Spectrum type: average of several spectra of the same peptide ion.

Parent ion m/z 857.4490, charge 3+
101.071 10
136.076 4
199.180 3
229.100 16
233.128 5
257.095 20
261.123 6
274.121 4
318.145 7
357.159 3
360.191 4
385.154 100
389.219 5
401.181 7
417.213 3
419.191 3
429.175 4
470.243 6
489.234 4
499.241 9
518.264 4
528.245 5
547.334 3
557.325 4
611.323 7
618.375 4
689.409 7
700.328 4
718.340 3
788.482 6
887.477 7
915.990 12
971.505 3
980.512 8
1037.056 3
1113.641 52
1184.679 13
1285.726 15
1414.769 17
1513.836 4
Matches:
#1 C(pyrocam)IQLLEGPYVETAPEVVAAFRPK (99%)
PTMs: cyclised carbamidomethylation on C1; Calculated monoisotopic mass: 2569.3250 Da; Protein's organism: Escherichia coli
Fragment assignments:
101.07 → immonium Q
136.08 → immonium Y
229.10 → a2
233.13 → int PY-28
257.10 → b2
261.12 → int PY
318.15 → int GPY
357.16 → a3
360.19 → int PYV
385.15 → b3
389.22 → int VAAF
417.21 → int GPYV
489.23 → int PYVE
547.33 → y4
557.33 → y10^2
611.32 → b5
618.38 → y5
689.41 → y6
788.48 → y7
887.48 → y16^2
915.99 → y17^2
971.51 → y18-18^2
980.51 → y18^2
1037.06 → y19^2
1113.64 → y10
1184.68 → y11
1285.73 → y12
1414.77 → y13
1513.84 → y14

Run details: Taxonomy: Escherichia coli. Frag. method: HCD.